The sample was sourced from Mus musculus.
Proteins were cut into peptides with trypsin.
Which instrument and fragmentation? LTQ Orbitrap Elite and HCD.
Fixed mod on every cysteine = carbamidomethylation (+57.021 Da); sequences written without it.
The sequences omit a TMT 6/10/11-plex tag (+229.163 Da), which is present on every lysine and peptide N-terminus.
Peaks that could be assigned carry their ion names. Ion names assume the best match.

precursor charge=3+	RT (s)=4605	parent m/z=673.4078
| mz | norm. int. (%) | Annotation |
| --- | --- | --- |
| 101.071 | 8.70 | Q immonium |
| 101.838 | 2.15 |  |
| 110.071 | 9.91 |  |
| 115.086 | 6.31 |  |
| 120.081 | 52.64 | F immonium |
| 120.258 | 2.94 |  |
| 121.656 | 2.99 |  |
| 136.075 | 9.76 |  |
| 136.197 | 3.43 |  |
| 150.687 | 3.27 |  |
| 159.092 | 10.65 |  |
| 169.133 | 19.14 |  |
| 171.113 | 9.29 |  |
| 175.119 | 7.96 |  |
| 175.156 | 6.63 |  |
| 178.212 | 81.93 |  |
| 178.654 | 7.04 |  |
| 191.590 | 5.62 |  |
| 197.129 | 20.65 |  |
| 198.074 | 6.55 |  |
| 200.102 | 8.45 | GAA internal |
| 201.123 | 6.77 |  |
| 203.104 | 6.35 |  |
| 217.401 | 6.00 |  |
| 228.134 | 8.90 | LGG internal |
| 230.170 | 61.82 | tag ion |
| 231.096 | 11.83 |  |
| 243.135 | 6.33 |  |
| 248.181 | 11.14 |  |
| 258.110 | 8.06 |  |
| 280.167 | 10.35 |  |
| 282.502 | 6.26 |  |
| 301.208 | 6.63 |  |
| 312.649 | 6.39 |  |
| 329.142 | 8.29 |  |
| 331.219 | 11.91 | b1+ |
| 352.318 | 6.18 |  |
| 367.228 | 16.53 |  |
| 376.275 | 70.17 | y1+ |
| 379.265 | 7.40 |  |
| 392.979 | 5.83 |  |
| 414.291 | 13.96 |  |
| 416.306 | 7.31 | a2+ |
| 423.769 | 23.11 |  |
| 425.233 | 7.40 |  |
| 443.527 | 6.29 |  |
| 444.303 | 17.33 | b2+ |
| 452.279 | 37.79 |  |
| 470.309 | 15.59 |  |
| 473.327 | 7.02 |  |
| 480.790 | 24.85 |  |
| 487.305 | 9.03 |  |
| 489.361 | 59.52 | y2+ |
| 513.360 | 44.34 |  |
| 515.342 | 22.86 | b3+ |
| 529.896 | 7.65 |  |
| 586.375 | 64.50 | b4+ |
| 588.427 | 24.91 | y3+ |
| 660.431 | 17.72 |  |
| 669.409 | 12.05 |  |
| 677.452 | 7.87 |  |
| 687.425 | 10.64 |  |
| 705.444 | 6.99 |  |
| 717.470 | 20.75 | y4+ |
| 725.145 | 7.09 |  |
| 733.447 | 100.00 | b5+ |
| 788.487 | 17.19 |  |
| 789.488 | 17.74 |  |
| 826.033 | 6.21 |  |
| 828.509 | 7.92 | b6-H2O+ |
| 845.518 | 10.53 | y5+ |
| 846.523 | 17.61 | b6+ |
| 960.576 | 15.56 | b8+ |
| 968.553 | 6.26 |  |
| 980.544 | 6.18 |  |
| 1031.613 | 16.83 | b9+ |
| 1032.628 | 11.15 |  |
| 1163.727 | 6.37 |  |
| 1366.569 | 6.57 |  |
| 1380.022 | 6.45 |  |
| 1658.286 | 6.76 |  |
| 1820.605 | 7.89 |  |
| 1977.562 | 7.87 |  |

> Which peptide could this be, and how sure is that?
{"TIAAFLGGAAAQEVIK": 0.99}

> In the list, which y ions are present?
y1, y2, y3, y4 and y5.

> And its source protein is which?
NEDD8-activating enzyme E1 regulatory subunit (Nae1, Q8VBW6), residues 492 to 507.

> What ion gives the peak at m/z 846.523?
m/z: 846.523 | Ion: b6+ | Description: the first 6 residues (TIAAFL), charge 1+

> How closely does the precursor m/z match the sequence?
The calculated m/z is 673.4065, so the error is +1.9 ppm.